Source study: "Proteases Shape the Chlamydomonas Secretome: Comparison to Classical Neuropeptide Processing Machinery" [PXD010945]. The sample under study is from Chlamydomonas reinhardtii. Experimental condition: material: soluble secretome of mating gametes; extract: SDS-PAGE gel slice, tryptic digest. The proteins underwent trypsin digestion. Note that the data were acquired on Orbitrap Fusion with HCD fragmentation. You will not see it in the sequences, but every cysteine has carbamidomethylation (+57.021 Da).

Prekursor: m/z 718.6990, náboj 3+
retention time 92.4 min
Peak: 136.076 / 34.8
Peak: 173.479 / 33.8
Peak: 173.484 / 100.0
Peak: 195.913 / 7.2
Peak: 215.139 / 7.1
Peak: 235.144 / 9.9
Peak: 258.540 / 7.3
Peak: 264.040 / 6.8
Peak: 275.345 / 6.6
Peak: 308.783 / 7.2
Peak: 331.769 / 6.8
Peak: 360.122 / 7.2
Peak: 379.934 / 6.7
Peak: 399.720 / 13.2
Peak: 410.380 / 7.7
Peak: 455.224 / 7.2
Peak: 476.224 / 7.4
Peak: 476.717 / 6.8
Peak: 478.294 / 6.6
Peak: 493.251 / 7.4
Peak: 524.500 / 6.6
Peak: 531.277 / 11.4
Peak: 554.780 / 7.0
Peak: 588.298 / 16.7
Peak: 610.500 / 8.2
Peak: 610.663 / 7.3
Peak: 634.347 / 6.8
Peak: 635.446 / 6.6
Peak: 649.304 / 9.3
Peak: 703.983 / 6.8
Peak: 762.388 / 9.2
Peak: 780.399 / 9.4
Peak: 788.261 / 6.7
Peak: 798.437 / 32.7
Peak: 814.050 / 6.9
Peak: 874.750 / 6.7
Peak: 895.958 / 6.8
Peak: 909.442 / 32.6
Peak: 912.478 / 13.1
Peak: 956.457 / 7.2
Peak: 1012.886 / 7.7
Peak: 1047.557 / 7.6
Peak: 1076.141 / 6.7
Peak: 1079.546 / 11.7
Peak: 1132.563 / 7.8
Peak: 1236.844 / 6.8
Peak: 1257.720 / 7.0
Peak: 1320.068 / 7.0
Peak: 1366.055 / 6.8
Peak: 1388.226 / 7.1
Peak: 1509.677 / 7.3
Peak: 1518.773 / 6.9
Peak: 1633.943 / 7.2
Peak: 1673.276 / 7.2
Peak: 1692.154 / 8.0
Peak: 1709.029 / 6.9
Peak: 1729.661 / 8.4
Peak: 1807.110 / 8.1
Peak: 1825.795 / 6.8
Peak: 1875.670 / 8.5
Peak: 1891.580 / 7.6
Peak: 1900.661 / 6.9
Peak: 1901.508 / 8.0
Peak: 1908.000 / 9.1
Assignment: NHGALSSLELGYNPLGPEGTK (probable, 90%)
PTMs: none
Elemental formula: C94H148N26O32
Calculated mass: 2153.0753 Da
Precursor mass error: -0.1 ppm
Share of listed intensity explained: 32%
Backbone bonds with an ion: 9 of 20
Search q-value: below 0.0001
Organism: Chlamydomonas reinhardtii
Assignments: 136.076 -> imm(Y), 798.437 -> y8, 909.442 -> b9, 588.298 -> y6, 399.720 -> y8²⁺, 912.478 -> y9, 1079.546 -> b11, 531.277 -> y5, 780.399 -> b8, 649.304 -> b7-H2O, 762.388 -> b8-H2O, 1132.563 -> y11, 493.251 -> b5, 476.224 -> b5-NH3, 455.224 -> b9²⁺